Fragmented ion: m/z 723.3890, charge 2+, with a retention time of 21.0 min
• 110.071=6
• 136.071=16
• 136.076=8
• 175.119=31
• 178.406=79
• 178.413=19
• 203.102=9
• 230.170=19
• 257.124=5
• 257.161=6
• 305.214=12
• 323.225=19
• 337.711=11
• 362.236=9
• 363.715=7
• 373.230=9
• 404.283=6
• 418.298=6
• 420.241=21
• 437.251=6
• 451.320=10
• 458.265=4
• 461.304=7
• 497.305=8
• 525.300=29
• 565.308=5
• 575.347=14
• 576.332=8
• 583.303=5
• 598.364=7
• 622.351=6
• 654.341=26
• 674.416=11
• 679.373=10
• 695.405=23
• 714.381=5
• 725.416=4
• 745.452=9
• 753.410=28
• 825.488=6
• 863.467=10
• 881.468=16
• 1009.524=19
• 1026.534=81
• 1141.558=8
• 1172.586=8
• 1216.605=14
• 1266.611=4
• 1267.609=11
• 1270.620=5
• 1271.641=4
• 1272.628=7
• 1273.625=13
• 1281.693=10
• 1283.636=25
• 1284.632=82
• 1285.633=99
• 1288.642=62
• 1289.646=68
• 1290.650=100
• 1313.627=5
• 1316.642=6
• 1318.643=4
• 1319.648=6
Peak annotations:
mz,ion
175.119,y1 +R
437.251,y3 +YV
565.308,y4 +Q
863.467,y7 +AVQ
1026.534,y8 +Y
420.241,b1 +[TMTpro]-D
583.303,b2 +Y
654.341,b3 +A
753.410,b4 +V
881.468,b5 +Q
1009.524,b6 +Q
1172.586,b7 +Y
257.161,y2-NH3
725.416,a4
714.381,p-H2O²⁺
136.076,imm Y
305.214,tag ion
Peptide: [TMTpro]-DYAVQQYVR
Probability: 99%
Formula: C59[13C]7H101N15[15N]2O19; Calculated monoisotopic mass: 1444.7635 Da; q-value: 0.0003; Species: Homo sapiens; Residues whose order the peaks leave open: none

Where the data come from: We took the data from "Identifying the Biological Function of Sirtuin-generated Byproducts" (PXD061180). Organism(s): Homo sapiens. Proteins were cut into peptides with trypsin. Spectra from Orbitrap Fusion Lumos, fragmentation method HCD.